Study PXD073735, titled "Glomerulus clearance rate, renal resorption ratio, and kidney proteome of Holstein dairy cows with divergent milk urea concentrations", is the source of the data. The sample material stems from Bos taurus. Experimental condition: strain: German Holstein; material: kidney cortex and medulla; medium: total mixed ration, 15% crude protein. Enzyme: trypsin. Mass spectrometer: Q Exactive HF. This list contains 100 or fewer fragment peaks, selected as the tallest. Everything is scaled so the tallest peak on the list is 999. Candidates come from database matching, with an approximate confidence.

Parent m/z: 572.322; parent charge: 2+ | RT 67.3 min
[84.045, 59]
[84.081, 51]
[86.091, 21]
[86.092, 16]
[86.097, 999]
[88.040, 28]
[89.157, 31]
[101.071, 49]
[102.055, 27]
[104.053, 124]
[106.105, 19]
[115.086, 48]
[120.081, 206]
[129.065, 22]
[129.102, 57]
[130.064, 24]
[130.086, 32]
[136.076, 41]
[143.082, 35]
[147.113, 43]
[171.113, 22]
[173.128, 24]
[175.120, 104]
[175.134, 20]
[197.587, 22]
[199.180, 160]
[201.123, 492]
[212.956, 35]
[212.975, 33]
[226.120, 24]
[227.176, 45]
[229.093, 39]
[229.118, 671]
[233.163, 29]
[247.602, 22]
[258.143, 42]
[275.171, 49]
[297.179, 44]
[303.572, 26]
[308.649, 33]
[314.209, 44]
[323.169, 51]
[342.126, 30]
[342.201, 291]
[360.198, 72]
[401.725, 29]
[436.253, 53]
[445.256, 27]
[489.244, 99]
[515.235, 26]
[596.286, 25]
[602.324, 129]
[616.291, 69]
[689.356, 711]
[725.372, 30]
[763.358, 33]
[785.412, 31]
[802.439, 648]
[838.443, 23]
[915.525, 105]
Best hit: DLIISIENAR
Confidence in the match: high
PTMs: none
Elemental formula: C49H86N14O17
Calculated mass: 1142.6295 Da
Backbone bonds with an ion: 7 of 9
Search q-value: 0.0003
Protein's organism: Bos taurus
Neutral mass: 1142.629 Da
Order taken from the database: D1-L2, N8-A9
Identified fragments:
84.045 → immonium E-H2O
86.097 → immonium L/I
88.040 → a1
102.055 → immonium E
175.120 → y1
199.180 → internal LI-CO
201.123 → a2
227.176 → internal LI
229.118 → b2
314.209 → a3
342.201 → b3
360.198 → y3
401.725 → y7^2
489.244 → y4
602.324 → y5
689.356 → y6
785.412 → y7-NH3
802.439 → y7
915.525 → y8